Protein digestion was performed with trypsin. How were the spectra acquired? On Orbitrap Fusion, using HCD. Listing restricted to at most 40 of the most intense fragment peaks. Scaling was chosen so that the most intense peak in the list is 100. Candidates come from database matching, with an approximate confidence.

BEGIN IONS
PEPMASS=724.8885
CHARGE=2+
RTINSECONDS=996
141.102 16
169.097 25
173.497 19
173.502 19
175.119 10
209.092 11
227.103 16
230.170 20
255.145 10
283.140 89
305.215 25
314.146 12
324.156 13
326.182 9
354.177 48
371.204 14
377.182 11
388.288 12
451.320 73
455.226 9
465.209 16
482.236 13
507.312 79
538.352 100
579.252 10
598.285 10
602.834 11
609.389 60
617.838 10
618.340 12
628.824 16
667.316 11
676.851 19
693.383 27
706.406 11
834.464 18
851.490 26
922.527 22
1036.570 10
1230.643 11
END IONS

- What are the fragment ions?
  227.103	b2-H2O
283.140	internal PAN
305.215	tag ion
314.146	internal NAQ
324.156	b3-H2O
354.177	internal PANA
451.320	y1
482.236	internal PANAQ
538.352	y2
598.285	b6
602.834	y9++
609.389	y3
706.406	y4-NH3
834.464	y5-NH3
851.490	y5
922.527	y6
1036.570	y7

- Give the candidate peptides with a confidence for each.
  [Acetyl]-TTPANAQNASK[TMTpro] (0.99)

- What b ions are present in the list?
  b6.

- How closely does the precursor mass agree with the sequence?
  Calculated m/z: 724.8869; error: +2.3 ppm.

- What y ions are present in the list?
  y1, y2, y3, y5, y6, y7 and y9.

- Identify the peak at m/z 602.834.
  The peak at m/z 602.834 is the ion y9++, which here means the last 9 residues (PANAQNASK), charge 2+.